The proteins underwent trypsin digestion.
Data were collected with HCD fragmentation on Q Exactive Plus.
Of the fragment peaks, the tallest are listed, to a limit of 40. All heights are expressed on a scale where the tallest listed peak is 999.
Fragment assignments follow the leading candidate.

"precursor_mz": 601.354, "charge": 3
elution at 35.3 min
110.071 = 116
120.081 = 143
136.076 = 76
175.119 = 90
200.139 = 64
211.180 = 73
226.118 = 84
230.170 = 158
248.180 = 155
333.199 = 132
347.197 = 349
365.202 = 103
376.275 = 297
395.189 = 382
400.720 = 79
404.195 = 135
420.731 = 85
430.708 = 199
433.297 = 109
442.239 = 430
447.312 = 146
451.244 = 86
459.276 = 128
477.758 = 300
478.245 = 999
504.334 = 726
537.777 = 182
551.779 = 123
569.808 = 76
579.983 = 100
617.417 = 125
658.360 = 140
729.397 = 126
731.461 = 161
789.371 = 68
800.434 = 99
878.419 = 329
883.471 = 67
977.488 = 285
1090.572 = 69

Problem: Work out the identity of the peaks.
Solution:
mz,ion
230.170,intact tag
376.275,y1+
447.312,y2+
504.334,y3+
617.417,y4+
658.360,b4+
729.397,b5+
731.461,y5+
800.434,b6+
883.471,b7-H2O+

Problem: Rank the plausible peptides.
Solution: [+229.1629]-Q[+0.9840]VAEAATAVNLGAK[+229.1629]
Conf.: 98%

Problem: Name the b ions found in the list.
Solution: b4, b5 and b6.